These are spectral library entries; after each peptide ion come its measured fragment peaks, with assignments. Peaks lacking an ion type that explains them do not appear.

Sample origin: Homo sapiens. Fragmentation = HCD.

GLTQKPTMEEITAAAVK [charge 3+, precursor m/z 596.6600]
> [129.103, 100] [y1-H2O]
> [130.087, 35] [y1-NH3]
> [143.119, 86] [a2]
> [147.113, 55] [y1]
> [171.113, 47] [b2]
> [226.119, 20] [int TAA-H2O]
> [244.130, 21] [int TAA]
> [246.182, 22] [y2]
> [272.160, 11] [b3]
> [315.167, 27] [int TAAA]
> [317.221, 17] [y3]
> [388.257, 30] [y4]
> [459.195, 10] [int PTME]
> [459.294, 26] [y5]
> [560.343, 76] [y6]
> [673.429, 34] [y7]
> [802.476, 31] [y8]
> [931.513, 17] [y9]
> [1115.535, 18] [b10]
> [1260.657, 29] [y12]
Match confidence: near certain, 99%

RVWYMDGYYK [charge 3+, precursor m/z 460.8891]
> [112.088, 2] [imm. R-NH3]
> [120.081, 4] [b2-NH3++]
> [129.103, 13] [y1-H2O]
> [130.087, 8] [y1-NH3]
> [136.077, 81] [imm. Y]
> [147.114, 13] [y1]
> [159.093, 13] [imm. W]
> [228.183, 9] [a2]
> [239.151, 2] [b2-NH3]
> [247.076, 5] [int MD]
> [256.178, 12] [b2]
> [258.162, 6] [int VW-CO]
> [286.157, 3] [int VW]
> [292.167, 6] [y2-H2O]
> [304.098, 4] [int MDG]
> [310.178, 39] [y2]
> [336.121, 20] [int DGY]
> [414.265, 10] [a3]
> [442.259, 32] [b3]
> [473.243, 5] [y3]
> [499.185, 3] [int DGYY]
> [530.264, 36] [y4]
> [577.328, 61] [a4]
> [605.323, 100] [b4]
> [627.279, 6] [y5-H2O]
> [645.292, 56] [y5]
> [736.365, 5] [b5]
> [758.322, 4] [y6-H2O]
> [776.333, 20] [y6]
Match confidence: near certain, 99%